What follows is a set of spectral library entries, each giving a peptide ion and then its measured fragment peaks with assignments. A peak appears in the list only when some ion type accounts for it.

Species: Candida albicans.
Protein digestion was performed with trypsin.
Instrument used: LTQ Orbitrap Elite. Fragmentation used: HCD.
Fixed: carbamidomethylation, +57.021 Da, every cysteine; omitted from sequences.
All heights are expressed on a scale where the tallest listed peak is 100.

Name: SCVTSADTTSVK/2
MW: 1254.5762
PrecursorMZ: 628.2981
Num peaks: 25
101.109 3 imm. K
129.103 33 y1-H2O
130.087 10 y1-NH3
133.044 4 imm. C(cam)
147.114 22 y1
220.076 23 a2
248.071 100 b2
274.106 2 int SAD
333.215 12 y3
347.140 9 b3
361.154 3 int CVT
375.154 5 int TSAD
430.179 3 b4-H2O
434.264 13 y4
448.190 6 b4
535.312 18 y5
619.782 5 precursor-NH3^2+
650.336 7 y6
721.374 13 y7
790.399 3 y8-H2O
808.409 33 y8
891.446 4 y9-H2O
909.458 70 y9
990.514 4 y10-H2O
1008.529 39 y10
How sure: 99%

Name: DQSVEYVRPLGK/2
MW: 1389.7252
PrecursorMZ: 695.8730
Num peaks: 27
101.072 35 imm. Q
102.056 17 imm. E
129.103 55 y1-H2O
130.087 35 y1-NH3
136.076 35 imm. Y
147.114 52 y1
187.109 15 y2-NH3
204.135 20 y2
216.099 19 a2
226.084 17 b2-H2O
227.067 30 b2-NH3
244.094 100 b2
313.116 67 b3-H2O
314.100 8 b3-NH3
331.126 36 b3
412.185 20 b4-H2O
414.275 18 y4
570.376 24 y5
574.333 10 y10^2+
629.845 9 y11-NH3^2+
669.444 26 y6
832.508 47 y7
943.547 9 y8-H2O
961.553 85 y8
977.478 8 b8
1060.619 34 y9
1147.654 58 y10
How sure: 99%